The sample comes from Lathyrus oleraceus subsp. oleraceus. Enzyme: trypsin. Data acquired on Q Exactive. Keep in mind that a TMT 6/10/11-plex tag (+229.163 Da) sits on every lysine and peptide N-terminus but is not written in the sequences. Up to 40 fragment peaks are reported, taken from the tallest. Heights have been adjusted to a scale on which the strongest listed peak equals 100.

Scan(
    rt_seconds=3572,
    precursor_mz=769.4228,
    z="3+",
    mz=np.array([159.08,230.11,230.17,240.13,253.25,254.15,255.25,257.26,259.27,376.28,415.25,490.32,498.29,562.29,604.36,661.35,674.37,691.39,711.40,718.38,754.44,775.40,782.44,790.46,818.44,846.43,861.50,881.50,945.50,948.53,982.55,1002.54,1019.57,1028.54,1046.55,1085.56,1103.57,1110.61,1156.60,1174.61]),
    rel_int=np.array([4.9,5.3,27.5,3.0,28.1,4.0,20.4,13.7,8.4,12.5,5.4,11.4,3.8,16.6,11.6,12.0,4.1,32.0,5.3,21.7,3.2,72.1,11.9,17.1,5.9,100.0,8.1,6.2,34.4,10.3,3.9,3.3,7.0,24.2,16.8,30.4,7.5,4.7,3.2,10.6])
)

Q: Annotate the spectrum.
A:
376.28,y1
490.32,y2
604.36,y3
691.39,y4
790.46,y5
861.50,y6
948.53,y7
1019.57,y8
415.25,b2
562.29,b3
661.35,b4
718.38,b5
775.40,b6
846.43,b7
945.50,b8
1046.55,b9
1103.57,b10
1174.61,b11
674.37,y4-NH3
1002.54,y8-NH3
498.29,b3-CH4SO
711.40,b6-CH4SO
782.44,b7-CH4SO
881.50,b8-CH4SO
982.55,b9-CH4SO
1028.54,b9-H2O
1085.56,b10-H2O
1110.61,b11-CH4SO
1156.60,b11-H2O
818.44,a7
159.08,internal-TG
230.11,internal-TGA
230.17,whole tag

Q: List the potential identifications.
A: NAM[Oxidation]VGGAVTGALASAVSNNK (0.99)

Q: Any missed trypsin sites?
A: Zero missed sites.

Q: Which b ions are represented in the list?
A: b2, b3, b4, b5, b6, b7, b8, b9, b10 and b11.